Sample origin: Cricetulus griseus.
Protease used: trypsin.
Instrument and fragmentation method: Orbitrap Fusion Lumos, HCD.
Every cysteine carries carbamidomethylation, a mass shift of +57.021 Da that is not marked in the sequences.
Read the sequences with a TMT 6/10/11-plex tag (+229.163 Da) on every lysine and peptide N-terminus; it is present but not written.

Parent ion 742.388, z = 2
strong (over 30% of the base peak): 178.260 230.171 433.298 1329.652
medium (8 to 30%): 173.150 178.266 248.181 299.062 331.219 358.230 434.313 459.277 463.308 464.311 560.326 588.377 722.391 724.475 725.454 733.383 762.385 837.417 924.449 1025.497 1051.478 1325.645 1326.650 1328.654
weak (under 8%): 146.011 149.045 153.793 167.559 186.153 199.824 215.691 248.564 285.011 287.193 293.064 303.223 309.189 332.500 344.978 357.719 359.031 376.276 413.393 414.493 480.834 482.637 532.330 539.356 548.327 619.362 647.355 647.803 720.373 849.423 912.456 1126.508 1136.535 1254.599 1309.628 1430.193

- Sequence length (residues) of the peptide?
  It has 10 residues.

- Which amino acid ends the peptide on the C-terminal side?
  K, that is, lysine.

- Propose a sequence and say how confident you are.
  TQTSDSSDGK
Est. probability: 0.99

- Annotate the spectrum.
  * 230.171 = whole tag
* 303.223 = a1
* 331.219 = b1
* 376.276 = y1
* 433.298 = y2
* 459.277 = b2
* 532.330 = a3
* 548.327 = y3
* 560.326 = b3
* 619.362 = a4
* 647.355 = b4
* 722.391 = y5
* 733.383 = precursor-H2O++
* 762.385 = b5
* 837.417 = y6
* 849.423 = b6
* 924.449 = y7
* 1025.497 = y8
* 1051.478 = b8
* 1136.535 = y9-NH3